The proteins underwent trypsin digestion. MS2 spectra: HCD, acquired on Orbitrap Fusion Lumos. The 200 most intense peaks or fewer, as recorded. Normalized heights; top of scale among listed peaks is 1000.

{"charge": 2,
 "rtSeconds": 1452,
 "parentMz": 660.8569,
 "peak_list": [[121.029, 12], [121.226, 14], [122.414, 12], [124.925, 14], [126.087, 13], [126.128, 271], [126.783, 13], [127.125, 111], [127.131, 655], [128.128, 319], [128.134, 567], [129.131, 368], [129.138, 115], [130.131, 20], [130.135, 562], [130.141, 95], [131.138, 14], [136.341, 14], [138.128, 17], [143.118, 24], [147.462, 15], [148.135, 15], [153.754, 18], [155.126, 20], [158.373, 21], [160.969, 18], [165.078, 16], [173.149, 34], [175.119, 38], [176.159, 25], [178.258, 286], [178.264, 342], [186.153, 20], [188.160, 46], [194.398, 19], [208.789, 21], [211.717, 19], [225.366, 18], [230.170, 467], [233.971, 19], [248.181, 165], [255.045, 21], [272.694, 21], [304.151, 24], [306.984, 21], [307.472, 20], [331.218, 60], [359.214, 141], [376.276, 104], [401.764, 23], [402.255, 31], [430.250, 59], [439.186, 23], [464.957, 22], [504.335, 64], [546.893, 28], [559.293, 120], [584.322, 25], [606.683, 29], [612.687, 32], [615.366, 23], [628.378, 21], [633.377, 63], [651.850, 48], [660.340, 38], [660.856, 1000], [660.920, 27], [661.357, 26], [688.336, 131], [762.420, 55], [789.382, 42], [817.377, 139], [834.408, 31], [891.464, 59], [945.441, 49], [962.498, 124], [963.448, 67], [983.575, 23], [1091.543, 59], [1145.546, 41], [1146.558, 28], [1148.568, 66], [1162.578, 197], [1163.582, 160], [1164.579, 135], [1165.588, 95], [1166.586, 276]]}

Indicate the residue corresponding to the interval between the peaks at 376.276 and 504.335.
With a residue mass of 128.059, glutamine (Q) matches the gap of 128.059.

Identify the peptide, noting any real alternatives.
(tmt)-EAEEEQK(tmt)
ID confidence: 99%

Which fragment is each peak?
  126.128 reporter ion
  127.125 reporter ion
  127.131 reporter ion
  128.128 reporter ion
  128.134 reporter ion
  129.131 reporter ion
  129.138 reporter ion
  130.131 reporter ion
  130.135 reporter ion
  130.141 reporter ion
  131.138 reporter ion
  230.170 tag ion
  331.218 a(1)
  359.214 b(1)
  376.276 y(1)
  402.255 a(2)
  430.250 b(2)
  504.335 y(2)
  559.293 b(3)
  615.366 y(3)-H2O
  633.377 y(3)
  651.850 p-H2O 2+
  660.340 a(4)
  660.856 p 2+
  661.357 p 2+ iso1
  688.336 b(4)
  762.420 y(4)
  789.382 a(5)
  817.377 b(5)
  891.464 y(5)
  945.441 b(6)
  962.498 y(6)

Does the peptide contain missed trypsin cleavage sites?
There are none.

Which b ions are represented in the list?
b1, b2, b3, b4, b5 and b6.

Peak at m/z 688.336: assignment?
What appears at m/z 688.336 is b(4), namely the first 4 residues (EAEE), charge 1+.

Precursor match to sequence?
theoretical_mz=660.8560; error=+1.4 ppm.